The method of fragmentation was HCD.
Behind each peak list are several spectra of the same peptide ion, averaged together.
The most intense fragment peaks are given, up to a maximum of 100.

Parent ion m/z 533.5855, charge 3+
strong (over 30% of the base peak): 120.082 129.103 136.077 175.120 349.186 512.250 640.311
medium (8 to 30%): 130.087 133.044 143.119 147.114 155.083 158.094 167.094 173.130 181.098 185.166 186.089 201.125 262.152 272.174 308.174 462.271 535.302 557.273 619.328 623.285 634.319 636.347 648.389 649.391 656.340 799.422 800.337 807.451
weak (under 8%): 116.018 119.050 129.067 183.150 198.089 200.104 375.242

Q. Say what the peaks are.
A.
* 175.12 = y(1)
* 262.15 = y(2)
* 349.19 = y(3)
* 512.25 = y(4)
* 640.31 = y(5)
* 800.34 = y(6)
* 375.24 = b(3)
* 799.42 = b(6)
* 158.09 = y(1)-NH3
* 623.29 = y(5)-NH3
* 619.33 = b(5)-NH3
* 120.08 = immonium F
* 133.04 = immonium C(cam)
* 136.08 = immonium Y

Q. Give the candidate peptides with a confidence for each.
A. KVFFNYC(cam)QYSSR
Match confidence: 0.99